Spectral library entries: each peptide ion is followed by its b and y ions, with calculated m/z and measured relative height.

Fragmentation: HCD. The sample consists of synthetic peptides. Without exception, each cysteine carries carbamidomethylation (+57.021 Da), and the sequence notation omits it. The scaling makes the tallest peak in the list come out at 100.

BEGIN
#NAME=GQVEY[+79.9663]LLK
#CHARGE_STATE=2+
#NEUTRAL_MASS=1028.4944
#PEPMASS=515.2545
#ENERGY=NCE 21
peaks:
186.087: I = 100 "b2"
844.422: I = 99 "y6"
745.353: I = 50 "y5"
285.156: I = 21 "b3"
422.714: I = 14 "y6++"
616.311: I = 12 "y4"
147.113: I = 11 "y1"
260.197: I = 5 "y2"
883.396: I = 5 "b7"
486.744: I = 4 "y7++"
373.281: I = 3 "y3"
414.198: I = 3 "b4"
770.312: I = 3 "b6"
657.228: I = 1 "b5"
END

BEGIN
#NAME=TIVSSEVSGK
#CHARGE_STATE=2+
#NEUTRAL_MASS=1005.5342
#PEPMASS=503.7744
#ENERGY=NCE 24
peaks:
792.410: I = 100 "y8"
215.139: I = 47 "b2"
693.341: I = 30 "y7"
314.207: I = 6 "b3"
606.309: I = 6 "y6"
396.709: I = 4 "y8++"
291.166: I = 3 "y3"
390.235: I = 2 "y4"
453.251: I = 1 "y9++"
519.277: I = 1 "y5"
END

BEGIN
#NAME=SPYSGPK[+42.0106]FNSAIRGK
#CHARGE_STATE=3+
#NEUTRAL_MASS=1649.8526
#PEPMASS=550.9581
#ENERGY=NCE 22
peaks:
733.891: I = 100 "y13++"
652.359: I = 74 "y12++"
608.844: I = 47 "y11++"
185.092: I = 17 "b2"
580.333: I = 16 "y10++"
348.155: I = 9 "b3"
435.187: I = 7 "b4"
631.389: I = 7 "y6"
759.367: I = 6 "b7"
380.187: I = 5 "b7++"
544.357: I = 5 "y5"
745.432: I = 5 "y7"
782.418: I = 5 "y14++"
473.319: I = 4 "y4"
554.259: I = 4 "b10++"
892.500: I = 4 "y8"
373.219: I = 3 "y7++"
446.754: I = 3 "y8++"
492.209: I = 2 "b5"
906.436: I = 2 "b8"
453.721: I = 1 "b8++"
END

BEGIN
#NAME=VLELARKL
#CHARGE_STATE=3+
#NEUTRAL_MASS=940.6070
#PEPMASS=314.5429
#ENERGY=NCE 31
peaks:
600.419: I = 100 "y5"
729.462: I = 66 "y6"
487.335: I = 64 "y4"
132.102: I = 13 "y1"
300.713: I = 13 "y5++"
260.197: I = 9 "y2"
213.160: I = 7 "b2"
365.235: I = 7 "y6++"
416.298: I = 7 "y3"
421.777: I = 6 "y7++"
244.171: I = 3 "y4++"
END

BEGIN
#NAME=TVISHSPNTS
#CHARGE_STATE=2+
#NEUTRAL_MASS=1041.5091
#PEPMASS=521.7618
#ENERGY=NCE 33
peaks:
842.400: I = 100 "y8"
201.123: I = 91 "b2"
836.426: I = 29 "b8"
207.098: I = 25 "y2"
625.330: I = 23 "b6"
418.193: I = 20 "y4"
505.225: I = 15 "y5"
106.050: I = 12 "y1"
642.284: I = 7 "y6"
END

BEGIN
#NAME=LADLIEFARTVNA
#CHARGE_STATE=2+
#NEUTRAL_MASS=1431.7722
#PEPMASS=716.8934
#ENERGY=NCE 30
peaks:
300.155: I = 100 "b3"
907.463: I = 99 "y8"
413.239: I = 47 "b4"
1020.547: I = 47 "y9"
778.421: I = 39 "y7"
631.352: I = 21 "y6"
185.128: I = 18 "b2"
1248.658: I = 16 "y11"
204.098: I = 15 "y2"
560.315: I = 15 "y5"
1229.689: I = 10 "b11"
1133.631: I = 9 "y10"
526.324: I = 8 "b5"
1130.620: I = 6 "b10"
1029.573: I = 4 "b9"
1319.695: I = 4 "y12"
515.290: I = 3 "b9++"
655.366: I = 3 "b6"
303.166: I = 1 "y3"
565.814: I = 1 "b10++"
802.435: I = 1 "b7"
END

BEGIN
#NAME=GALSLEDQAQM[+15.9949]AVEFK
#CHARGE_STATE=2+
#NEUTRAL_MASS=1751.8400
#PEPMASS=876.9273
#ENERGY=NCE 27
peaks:
1311.589: I = 100 "y11"
1182.546: I = 84 "y10"
423.224: I = 82 "y3"
939.460: I = 55 "y8"
294.181: I = 54 "y2"
868.423: I = 51 "y7"
1067.519: I = 41 "y9"
329.182: I = 38 "b4"
740.365: I = 34 "y6"
593.329: I = 33 "y5"
1424.673: I = 28 "y12"
1511.705: I = 28 "y13"
522.292: I = 25 "y4"
242.150: I = 22 "b3"
147.113: I = 19 "y1"
442.266: I = 17 "b5"
756.356: I = 14 "y13++"
814.394: I = 11 "b8"
885.431: I = 11 "b9"
686.336: I = 9 "b7"
712.840: I = 9 "y12++"
1330.631: I = 9 "b13"
571.309: I = 8 "b6"
1231.562: I = 7 "b12"
812.898: I = 6 "y14++"
1013.490: I = 6 "b10"
1459.673: I = 5 "b14"
129.066: I = 3 "b2"
656.298: I = 3 "y11++"
END

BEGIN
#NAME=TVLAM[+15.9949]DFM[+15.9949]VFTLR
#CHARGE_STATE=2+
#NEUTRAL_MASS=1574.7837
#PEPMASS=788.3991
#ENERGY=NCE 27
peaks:
688.341: I = 100 "y11++"
201.123: I = 94 "b2"
1262.591: I = 72 "y10"
1044.518: I = 69 "y8"
1191.554: I = 62 "y9"
314.207: I = 52 "b3"
596.280: I = 45 "y9++"
536.319: I = 44 "y4"
631.799: I = 43 "y10++"
389.251: I = 38 "y3"
1375.675: I = 37 "y11"
929.491: I = 30 "y7"
782.423: I = 27 "y6"
635.388: I = 24 "y5"
385.245: I = 19 "b4"
175.119: I = 15 "y1"
288.203: I = 14 "y2"
647.307: I = 7 "b6"
532.280: I = 5 "b5"
737.875: I = 5 "y12++"
941.411: I = 4 "b8"
1040.479: I = 4 "b9"
794.375: I = 2 "b7"
END

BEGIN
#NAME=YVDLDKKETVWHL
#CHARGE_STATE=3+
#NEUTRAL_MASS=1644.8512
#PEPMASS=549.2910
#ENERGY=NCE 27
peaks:
692.367: I = 100 "y11++"
741.901: I = 23 "y12++"
263.139: I = 20 "b2"
520.798: I = 14 "y8++"
269.161: I = 10 "y2"
634.854: I = 10 "y10++"
578.311: I = 7 "y9++"
455.240: I = 6 "y3"
496.258: I = 6 "b8++"
378.166: I = 5 "b3"
655.356: I = 4 "y5"
784.399: I = 4 "y6"
757.886: I = 3 "b12++"
912.494: I = 3 "y7"
132.102: I = 2 "y1"
456.751: I = 2 "y7++"
554.309: I = 2 "y4"
606.277: I = 2 "b5"
END